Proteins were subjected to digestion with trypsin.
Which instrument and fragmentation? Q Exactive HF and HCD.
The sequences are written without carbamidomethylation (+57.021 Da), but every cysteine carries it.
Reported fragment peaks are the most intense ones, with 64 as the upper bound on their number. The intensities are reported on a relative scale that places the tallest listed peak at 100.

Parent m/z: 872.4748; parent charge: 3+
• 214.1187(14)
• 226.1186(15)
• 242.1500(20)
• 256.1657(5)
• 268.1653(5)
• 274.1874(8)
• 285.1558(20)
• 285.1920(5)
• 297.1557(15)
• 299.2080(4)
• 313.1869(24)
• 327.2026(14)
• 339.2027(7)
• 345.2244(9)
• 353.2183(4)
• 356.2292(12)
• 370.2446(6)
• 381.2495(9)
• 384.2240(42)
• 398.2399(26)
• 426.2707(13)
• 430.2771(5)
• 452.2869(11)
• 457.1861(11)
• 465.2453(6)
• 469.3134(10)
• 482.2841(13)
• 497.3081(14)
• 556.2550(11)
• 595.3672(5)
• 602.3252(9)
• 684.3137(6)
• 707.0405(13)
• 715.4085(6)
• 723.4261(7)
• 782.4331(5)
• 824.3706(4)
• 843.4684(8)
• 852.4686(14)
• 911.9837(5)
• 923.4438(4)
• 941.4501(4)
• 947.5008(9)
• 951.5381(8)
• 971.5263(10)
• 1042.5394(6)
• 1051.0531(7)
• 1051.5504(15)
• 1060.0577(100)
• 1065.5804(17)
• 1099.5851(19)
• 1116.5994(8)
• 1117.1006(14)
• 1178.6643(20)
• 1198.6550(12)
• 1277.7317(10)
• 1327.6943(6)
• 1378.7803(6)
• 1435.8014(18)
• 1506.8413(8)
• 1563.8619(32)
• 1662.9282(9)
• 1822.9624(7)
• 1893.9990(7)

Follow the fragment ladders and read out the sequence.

With m/z 872.4748 and charge 3+, the precursor has a neutral mass of 2614.403 Da.

We read the y series from the C-terminus, starting from water plus a proton (19.018):
y2 274.1874: +255.1696 = maybe R + V; order not shown
y3 345.2244: +71.0370 = A
y4 482.2841: +137.0597 = H
y5 595.3672: +113.0831 = L/I
y6 723.4261: +128.0589 = Q
y7 852.4686: +129.0425 = E
y8 951.5381: +99.0695 = V
y9 1065.5804: +114.0423 = N
y10 1178.6643: +113.0839 = L/I
y11 1277.7317: +99.0674 = V
y12 1378.7803: +101.0486 = T
y13 1435.8014: +57.0211 = G
y14 1506.8413: +71.0399 = A
y15 1563.8619: +57.0206 = G
y16 1662.9282: +99.0663 = V
y17 1822.9624: +160.0342 = C(+57.02)
y18 1893.9990: +71.0366 = A
Taking the last y ion from MH+ leaves 721.41 = an unread stretch

In the b series, reading runs from the N-terminus and begins at a proton (1.007):
b? 242.1500: +241.1427 = maybe L/I + Q; order not shown
b? 313.1869: +71.0369 = A
b? 384.2240: +71.0371 = A
b? 497.3081: +113.0841 = L/I

Joining the ladders at b 497.3081 and y 1893.9990: 225.11 = maybe P + Q; order not shown

Reading, N- to C-terminus: (241.1427 Da)AAL(225.11 Da)ACVGAGTVLNVEQLHA(255.1696 Da) (unresolved stretches are given as masses). I and L are not distinguished.

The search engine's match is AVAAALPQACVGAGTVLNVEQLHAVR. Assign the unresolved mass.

241.1427: AVA, 241.143 by calculation
225.11: PQ, 225.111 by calculation
255.1696: VR, 255.170 by calculation
Total: 2614.401 Da calculated, 2614.403 Da from the precursor.

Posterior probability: 99%
Annotated peaks: 274.1874 y2; 345.2244 y3; 482.2841 y4; 595.3672 y5; 723.4261 y6; 852.4686 y7; 951.5381 y8; 1065.5804 y9; 1178.6643 y10; 1277.7317 y11; 1378.7803 y12; 1435.8014 y13; 1506.8413 y14; 1563.8619 y15; 782.4331 y15 2+; 1662.9282 y16; 1822.9624 y17; 911.9837 y17 2+; 1893.9990 y18; 947.5008 y18 2+; 1060.0577 y20 2+; 1116.5994 y21 2+; 242.1500 b3; 313.1869 b4; 384.2240 b5; 497.3081 b6; 1051.0531 y20-H2O 2+; 1051.5504 y20-NH3 2+; 285.1920 a4; 356.2292 a5; 469.3134 a6; 214.1187 int NV; 226.1186 int PQ; 256.1657 int AAL; 285.1558 int VGAG; 297.1557 int PQA; 327.2026 int VLN; 339.2027 int LPQ; 353.2183 int AALP; 426.2707 int VLNV; 457.1861 int PQAC; 556.2550 int PQACV; 1117.1006 y21 2+ isotope
Probably co-isolated: GLTFEVQQQLGDGVVR/2 at m/z 873.46, with 430.2771 y4; 602.3252 y6; 715.4085 y7; 843.4684 y8; 971.5263 y9; 1099.5851 y10; 1198.6550 y11; 1327.6943 y12